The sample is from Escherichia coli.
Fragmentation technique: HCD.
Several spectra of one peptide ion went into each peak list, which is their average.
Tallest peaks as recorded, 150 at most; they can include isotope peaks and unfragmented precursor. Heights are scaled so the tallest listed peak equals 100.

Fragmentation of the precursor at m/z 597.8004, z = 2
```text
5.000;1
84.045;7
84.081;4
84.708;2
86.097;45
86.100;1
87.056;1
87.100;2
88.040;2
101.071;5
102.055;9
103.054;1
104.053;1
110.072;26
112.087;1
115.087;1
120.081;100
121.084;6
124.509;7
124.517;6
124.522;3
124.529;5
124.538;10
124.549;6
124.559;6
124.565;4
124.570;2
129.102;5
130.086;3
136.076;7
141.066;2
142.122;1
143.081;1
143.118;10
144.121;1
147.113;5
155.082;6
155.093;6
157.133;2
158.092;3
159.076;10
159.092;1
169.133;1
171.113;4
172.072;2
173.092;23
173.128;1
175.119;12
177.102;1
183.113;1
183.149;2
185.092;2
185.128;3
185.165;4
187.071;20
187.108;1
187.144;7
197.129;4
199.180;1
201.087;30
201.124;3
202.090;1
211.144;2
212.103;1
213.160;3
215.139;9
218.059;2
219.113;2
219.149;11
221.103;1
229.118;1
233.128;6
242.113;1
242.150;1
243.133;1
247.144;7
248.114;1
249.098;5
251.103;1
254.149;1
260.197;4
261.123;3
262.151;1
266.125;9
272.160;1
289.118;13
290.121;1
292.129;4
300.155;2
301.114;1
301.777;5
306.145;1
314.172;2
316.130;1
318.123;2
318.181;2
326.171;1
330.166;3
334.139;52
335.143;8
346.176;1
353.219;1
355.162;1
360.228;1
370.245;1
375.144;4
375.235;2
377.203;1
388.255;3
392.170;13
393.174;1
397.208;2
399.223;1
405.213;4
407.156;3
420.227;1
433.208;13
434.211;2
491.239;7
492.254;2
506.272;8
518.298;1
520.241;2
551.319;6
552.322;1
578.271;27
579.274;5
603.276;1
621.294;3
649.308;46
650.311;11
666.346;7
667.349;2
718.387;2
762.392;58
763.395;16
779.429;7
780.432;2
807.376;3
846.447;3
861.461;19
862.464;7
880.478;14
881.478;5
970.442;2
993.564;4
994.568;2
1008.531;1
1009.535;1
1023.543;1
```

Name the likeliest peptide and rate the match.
{"DAFVLASVGC[+57.0215]R": "near certain, 99%"}

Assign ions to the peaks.
175.12 is y1 | 392.17 is y3 | 491.24 is y4 | 578.27 is y5 | 649.31 is y6 | 762.39 is y7 | 861.46 is y8 | 1008.53 is y9 | 187.07 is b2 | 334.14 is b3 | 433.21 is b4 | 158.09 is y1-NH3 | 318.12 is y2-NH3 | 375.14 is y3-NH3 | 316.13 is b3-H2O | 88.04 is a1 | 159.08 is a2 | 306.15 is a3 | 405.21 is a4 | 157.13 is internal LA-CO | 185.13 is internal LA | 185.17 is internal VL-CO | 187.11 is internal SV | 213.16 is internal VL | 218.06 is internal GC[+57.0215] | 219.11 is internal AF | 219.15 is internal FV-CO | 247.14 is internal FV | 254.15 is internal LAS-H2O | 272.16 is internal LAS | 318.18 is internal AFV | 360.23 is internal FVL | 86.10 is Imm-L/I | 112.09 is Imm-R-NH3 | 120.08 is Imm-F | 87.10 is Imm-L/I 13C | 121.08 is Imm-F 13C | 335.14 is b3 13C | 393.17 is y3 13C | 434.21 is b4 13C | 579.27 is y5 13C | 650.31 is y6 13C | 763.40 is y7 13C | 862.46 is y8 13C | 1009.54 is y9 13C

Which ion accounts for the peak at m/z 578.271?
You are looking at y5 at m/z 578.271, which corresponds to the last 5 residues (SVGCR), charge 1+.

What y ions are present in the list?
y1, y3, y4, y5, y6, y7, y8 and y9.

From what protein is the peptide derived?
Ribosomal RNA small subunit methyltransferase J (rsmJ, P68567), residues 102 to 112.

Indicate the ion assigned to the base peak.
The identity of the m/z 120.081 peak is Imm-F: the immonium ion of phenylalanine.